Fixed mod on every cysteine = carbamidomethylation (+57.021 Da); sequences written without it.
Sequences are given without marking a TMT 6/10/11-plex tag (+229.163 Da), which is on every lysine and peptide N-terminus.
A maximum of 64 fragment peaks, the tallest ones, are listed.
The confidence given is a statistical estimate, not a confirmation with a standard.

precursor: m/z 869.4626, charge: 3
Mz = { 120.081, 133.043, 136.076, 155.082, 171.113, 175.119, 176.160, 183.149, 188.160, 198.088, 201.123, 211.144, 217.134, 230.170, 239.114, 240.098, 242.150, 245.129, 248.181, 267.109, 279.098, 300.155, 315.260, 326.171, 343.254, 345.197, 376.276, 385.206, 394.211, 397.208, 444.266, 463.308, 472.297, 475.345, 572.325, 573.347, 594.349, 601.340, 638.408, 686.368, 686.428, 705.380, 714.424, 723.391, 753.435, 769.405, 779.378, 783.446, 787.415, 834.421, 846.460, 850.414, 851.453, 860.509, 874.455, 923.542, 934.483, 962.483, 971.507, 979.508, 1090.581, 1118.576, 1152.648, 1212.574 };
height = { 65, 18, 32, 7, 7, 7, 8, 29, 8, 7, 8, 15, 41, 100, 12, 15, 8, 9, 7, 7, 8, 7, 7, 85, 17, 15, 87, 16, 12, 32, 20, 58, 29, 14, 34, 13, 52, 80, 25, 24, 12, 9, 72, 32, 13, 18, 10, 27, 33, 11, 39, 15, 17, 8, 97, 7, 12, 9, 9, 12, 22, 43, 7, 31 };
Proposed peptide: LEELCPFPLDALQQEMSK
Reliability: 99%
Could also be: none
Modified residues: only the fixed ones | Chemical formula: C110[13C]8H190N24[15N]2O35S2 | Theoretical neutral mass: 2605.3537 Da | Precursor error: +4.7 ppm | Matched intensity: 71% | Cleavages seen: 13 of 17 | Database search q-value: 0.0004 | Protein: 2-oxoadipate dehydrogenase complex component E1 (Dhtkd1, A2ATU0) | Protein's organism: Mus musculus | Residues the ladder does not order: P8-L12
Fragment assignments:
y1	376.276
y2	463.308
y3	594.349
y4	723.391
y5	851.453
y6	979.508
b1	343.254
b2	472.297
b3	601.340
b4	714.424
b5	874.455
b6	971.507
b7	1118.576
y4-H2O	705.380
y5-NH3	834.421
y6-NH3	962.483
a1	315.260
a3	573.347
a4	686.428
a5	846.460
a7	1090.581
internal PL-CO	183.149
internal PL	211.144
internal PF-CO	217.134
internal LQ	242.150
internal PF	245.129
internal LDA	300.155
internal PLD	326.171
internal PLDA	397.208
imm F	120.081
imm C(cam)	133.043
intact tag	230.170

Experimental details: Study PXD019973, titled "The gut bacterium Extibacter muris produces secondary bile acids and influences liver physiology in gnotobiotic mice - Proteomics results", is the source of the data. The material is from Mus musculus. Enzymatic digestion was performed using trypsin. Instrument = Q Exactive HF.